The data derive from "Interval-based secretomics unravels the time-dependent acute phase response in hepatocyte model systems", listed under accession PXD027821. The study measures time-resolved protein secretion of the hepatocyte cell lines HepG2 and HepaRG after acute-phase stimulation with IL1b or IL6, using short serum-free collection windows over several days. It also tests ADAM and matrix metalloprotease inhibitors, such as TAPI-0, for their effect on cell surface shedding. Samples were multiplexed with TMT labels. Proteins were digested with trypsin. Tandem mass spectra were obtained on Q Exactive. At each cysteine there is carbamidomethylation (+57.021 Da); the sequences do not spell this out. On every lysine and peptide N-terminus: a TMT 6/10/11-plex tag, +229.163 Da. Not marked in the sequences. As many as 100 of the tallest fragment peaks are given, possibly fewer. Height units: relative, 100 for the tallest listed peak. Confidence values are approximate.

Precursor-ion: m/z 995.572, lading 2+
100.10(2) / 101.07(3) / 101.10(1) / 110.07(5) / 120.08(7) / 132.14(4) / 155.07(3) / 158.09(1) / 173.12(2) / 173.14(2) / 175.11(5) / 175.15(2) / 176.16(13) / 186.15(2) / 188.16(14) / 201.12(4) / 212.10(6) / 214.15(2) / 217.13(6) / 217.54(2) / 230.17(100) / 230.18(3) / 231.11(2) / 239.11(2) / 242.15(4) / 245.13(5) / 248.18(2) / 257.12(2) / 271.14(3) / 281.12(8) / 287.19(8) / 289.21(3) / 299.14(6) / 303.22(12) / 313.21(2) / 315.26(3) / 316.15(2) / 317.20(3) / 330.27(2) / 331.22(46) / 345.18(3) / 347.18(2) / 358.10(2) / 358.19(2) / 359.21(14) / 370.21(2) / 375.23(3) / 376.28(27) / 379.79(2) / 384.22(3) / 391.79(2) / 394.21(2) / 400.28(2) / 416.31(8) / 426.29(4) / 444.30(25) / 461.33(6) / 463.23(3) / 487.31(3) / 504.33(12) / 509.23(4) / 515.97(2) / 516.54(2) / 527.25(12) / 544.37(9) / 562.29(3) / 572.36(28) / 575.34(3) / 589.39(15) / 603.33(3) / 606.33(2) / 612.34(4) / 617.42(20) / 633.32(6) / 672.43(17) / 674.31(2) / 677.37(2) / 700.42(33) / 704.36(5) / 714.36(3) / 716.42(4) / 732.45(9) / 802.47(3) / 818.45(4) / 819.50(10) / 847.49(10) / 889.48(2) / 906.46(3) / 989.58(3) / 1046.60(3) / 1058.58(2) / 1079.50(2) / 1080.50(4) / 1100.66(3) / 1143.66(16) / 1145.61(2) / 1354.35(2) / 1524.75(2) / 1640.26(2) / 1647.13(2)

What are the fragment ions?
y1: 376.28
y2: 504.33
y3: 617.42
y4: 732.45
y7: 989.58
y8: 1046.60
y9: 1143.66
b1: 331.22
b2: 444.30
b3: 572.36
b4: 700.42
b5: 847.49
b8: 1058.58
b9: 1145.61
y2-NH3: 487.31
b2-H2O: 426.29
a1: 303.22
a2: 416.31
a3: 544.37
a4: 672.43
a5: 819.50
PGG internal: 212.10
PGGS internal: 299.14
SID internal: 316.15
LQQ internal: 370.21
PGGSID internal: 527.25
cleaved tag: 230.17

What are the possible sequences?
- TLQQFPGGSIDLQK, probability 0.99

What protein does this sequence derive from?
Ethylmalonyl-CoA decarboxylase (ECHDC1, Q9NTX5), residues 46 to 59.

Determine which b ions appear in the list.
b1, b2, b3, b4, b5, b8 and b9.

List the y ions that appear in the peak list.
y1, y2, y3, y4, y7, y8 and y9.

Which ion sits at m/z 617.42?
The ion y3 accounts for m/z 617.42: the last 3 residues (LQK), charge 1+.